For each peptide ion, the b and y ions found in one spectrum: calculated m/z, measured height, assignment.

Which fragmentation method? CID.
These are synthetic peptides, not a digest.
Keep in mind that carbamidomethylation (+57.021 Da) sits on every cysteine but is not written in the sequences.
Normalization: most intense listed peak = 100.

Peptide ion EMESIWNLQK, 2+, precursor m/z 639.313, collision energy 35
261.090 4 b_2
275.171 4 y_2
388.255 6 y_3
390.133 4 b_3
502.298 36 y_4
509.272 7 y_8^2
574.792 4 y_9^2
590.249 11 b_5
688.378 100 y_5
776.328 12 b_6
801.462 10 y_6
888.494 18 y_7
890.371 3 b_7
1003.455 3 b_8
1017.536 15 y_8
1131.514 7 b_9
1148.577 1 y_9

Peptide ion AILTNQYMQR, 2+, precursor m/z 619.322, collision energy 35
185.128 4 b_2
298.213 8 b_3
303.178 10 y_2
399.260 8 b_4
420.195 2 y_6^2
434.218 18 y_3
470.719 5 y_7^2
513.303 3 b_5
527.261 100 y_8^2
583.803 3 y_9^2
597.281 22 y_4
641.362 6 b_6
725.340 12 y_5
804.425 6 b_7
839.383 27 y_6
935.466 6 b_8
940.431 41 y_7
1053.515 16 y_8
1063.524 6 b_9

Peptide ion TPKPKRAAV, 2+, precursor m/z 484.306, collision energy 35
199.108 3 b_2
321.208 1 y_6^2
327.203 9 b_3
385.256 100 y_7^2
390.248 1 b_7^2
416.262 1 y_4
425.767 10 b_8^2
433.782 12 y_8^2
544.357 1 y_5
641.409 49 y_6
769.504 4 y_7

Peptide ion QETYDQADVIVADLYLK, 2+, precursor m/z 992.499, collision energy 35
359.156 7 b_3
423.260 7 y_3
467.784 2 y_8^2
517.318 2 y_9^2
522.219 2 b_4
536.344 15 y_4
574.832 2 y_10^2
610.350 1 y_11^2
637.246 11 b_5
651.371 27 y_5
674.380 4 y_12^2
722.408 58 y_6
731.893 7 y_13^2
765.305 10 b_6
821.477 73 y_7
836.342 14 b_7
863.949 16 y_15^2
928.470 45 y_16^2
934.561 100 y_8
951.369 14 b_8
1033.629 41 y_9
1050.438 12 b_9
1148.656 45 y_10
1163.521 12 b_10
1219.693 45 y_11
1262.590 13 b_11
1333.627 4 b_12
1347.752 25 y_12
1448.654 5 b_13
1462.779 24 y_13
1561.738 5 b_14
1625.842 7 y_14
1724.801 1 b_15
1726.890 14 y_15
1837.885 2 b_16

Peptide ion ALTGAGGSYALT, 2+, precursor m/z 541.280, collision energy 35
185.128 5 b_2
233.150 10 y_2
286.176 11 b_3
304.187 3 y_3
343.198 1 b_4
414.235 26 b_5
467.250 12 y_4
471.256 6 b_6
528.278 7 b_7
554.282 2 y_5
611.304 6 y_6
615.310 7 b_8
668.325 35 y_7
739.362 4 y_8
778.373 15 b_9
796.384 15 y_9
849.410 38 b_10
897.431 5 y_10
962.494 100 b_11

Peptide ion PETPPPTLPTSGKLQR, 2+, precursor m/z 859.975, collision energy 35
328.150 1 b_3
599.351 6 y_11^2
601.378 1 y_5
647.878 19 y_12^2
688.410 2 y_6
696.404 100 y_13^2
720.356 1 b_7
746.928 24 y_14^2
789.458 2 y_7
811.449 4 y_15^2
833.440 5 b_8
886.510 20 y_8
999.595 3 y_9
1100.642 1 y_10
1197.695 8 y_11
1294.748 12 y_12
1391.801 6 y_13

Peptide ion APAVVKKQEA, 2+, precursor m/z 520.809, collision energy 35
169.097 7 b_2
219.098 1 y_2
240.134 8 b_3
283.687 4 b_6^2
302.177 3 y_5^2
339.203 14 b_4
347.156 3 y_3
351.711 3 y_6^2
401.245 7 y_7^2
436.764 15 y_8^2
438.271 17 b_5
475.251 16 y_4
476.285 32 b_9^2
485.290 100 y_9^2
566.366 15 b_6
603.346 20 y_5
694.461 12 b_7
702.414 35 y_6
801.483 20 y_7
822.520 5 b_8
872.520 14 y_8

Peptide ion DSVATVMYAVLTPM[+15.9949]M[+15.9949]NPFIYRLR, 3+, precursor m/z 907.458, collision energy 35
573.288 2 b_6
686.847 3 y_10^2
704.328 3 b_7
735.373 31 y_11^2
785.897 100 y_12^2
842.439 26 y_13^2
867.520 3 y_6
891.973 17 y_14^2
927.492 18 y_15^2
938.429 4 b_9
1009.024 25 y_16^2
1037.497 8 b_10
1074.544 46 y_17^2
1124.078 17 y_18^2
1150.581 17 b_11
1174.602 19 y_19^2
1210.120 20 y_20^2
1251.629 12 b_12
1259.655 1 y_21^2

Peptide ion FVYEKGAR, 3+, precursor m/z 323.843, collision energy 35
216.140 2 y_4^2
246.156 67 y_2
247.144 14 b_2
280.661 1 y_5^2
303.178 3 y_3
362.193 100 y_6^2
362.687 31 b_6^2
411.727 29 y_7^2
431.272 2 y_4

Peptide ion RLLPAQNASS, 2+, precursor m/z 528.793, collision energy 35
193.082 6 y_2
270.192 5 b_2
340.216 1 b_6^2
378.162 5 y_4
383.277 60 b_3
397.238 6 b_7^2
432.756 42 b_8^2
476.272 100 b_9^2
480.329 3 b_4
506.221 13 y_5
551.366 3 b_5
674.310 48 y_7
679.425 9 b_6
787.394 2 y_8
793.468 5 b_7
864.505 25 b_8
951.537 2 b_9

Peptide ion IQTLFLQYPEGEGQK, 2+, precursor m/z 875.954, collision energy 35
332.193 6 y_3
343.198 5 b_3
456.282 4 b_4
461.235 2 y_4
518.257 10 y_5
603.350 11 b_5
647.299 2 y_6
648.317 3 y_11^2
716.434 16 b_6
744.352 100 y_7
755.383 10 y_13^2
819.412 3 y_14^2
844.493 32 b_7
907.416 92 y_8
1007.556 40 b_8
1035.474 51 y_9
1104.609 1 b_9
1148.558 56 y_10
1233.651 6 b_10
1295.627 43 y_11
1408.711 11 y_12
1419.715 8 b_12
1476.737 1 b_13
1509.758 21 y_13
1604.796 4 b_14

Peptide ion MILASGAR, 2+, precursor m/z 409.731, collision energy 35
175.119 2 y_1
245.132 41 b_2
246.156 5 y_2
287.669 3 y_6^2
303.178 6 y_3
358.216 13 b_3
390.210 14 y_4
429.253 6 b_4
461.247 24 y_5
516.285 4 b_5
573.307 3 b_6
574.331 100 y_6
644.344 2 b_7
687.415 5 y_7